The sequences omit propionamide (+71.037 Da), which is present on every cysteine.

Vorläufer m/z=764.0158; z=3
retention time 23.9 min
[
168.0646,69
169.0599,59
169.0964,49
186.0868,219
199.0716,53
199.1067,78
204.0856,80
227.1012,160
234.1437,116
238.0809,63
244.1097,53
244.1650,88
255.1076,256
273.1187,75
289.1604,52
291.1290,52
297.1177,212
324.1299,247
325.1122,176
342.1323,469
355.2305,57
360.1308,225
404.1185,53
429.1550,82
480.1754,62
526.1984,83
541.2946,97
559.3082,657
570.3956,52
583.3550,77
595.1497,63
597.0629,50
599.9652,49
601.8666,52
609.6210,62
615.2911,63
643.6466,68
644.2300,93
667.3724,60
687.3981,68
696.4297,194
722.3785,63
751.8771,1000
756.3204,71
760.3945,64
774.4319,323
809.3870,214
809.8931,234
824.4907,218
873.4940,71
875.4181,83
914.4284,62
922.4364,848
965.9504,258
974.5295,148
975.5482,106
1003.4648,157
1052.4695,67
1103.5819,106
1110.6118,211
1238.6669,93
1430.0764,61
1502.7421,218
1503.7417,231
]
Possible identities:
1) ANCSPEDPCQETVSKPEVSK	99%
Molecular formula: C93H152N26O37S2; Bond coverage: 11 of 19; Protein: Proline-rich transmembrane protein 2 (PRRT2, Q7Z6L0); Precursor neutral mass: 2289.026 Da
Annotated peaks: 169.0599 b2-NH3 | 186.0868 b2 | 199.1067 int. PE-CO | 227.1012 int. PE | 234.1437 y2 | 360.1308 b3 | 429.1550 b4-H2O | 526.1984 b5-H2O | 541.2946 y5-H2O | 559.3082 y5 | 687.3981 y6 | 751.8771 y13²⁺ | 774.4319 y7 | 809.3870 y14²⁺ | 809.8931 y14²⁺+i | 873.4940 y8 | 922.4364 y16²⁺ | 965.9504 y17²⁺ | 1103.5819 y10 | 1502.7421 y13 | 1503.7417 y13+i

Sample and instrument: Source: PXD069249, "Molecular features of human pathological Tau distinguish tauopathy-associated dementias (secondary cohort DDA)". Sample: Homo sapiens. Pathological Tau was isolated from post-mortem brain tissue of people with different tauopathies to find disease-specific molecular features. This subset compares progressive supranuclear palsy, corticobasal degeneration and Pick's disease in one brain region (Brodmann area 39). Sample details: material: brain tissue, Brodmann area 39; extract: sarkosyl-insoluble fraction; clinical group: Pick's disease. Digested with trypsin. Run on Q Exactive HF, fragmented with HCD.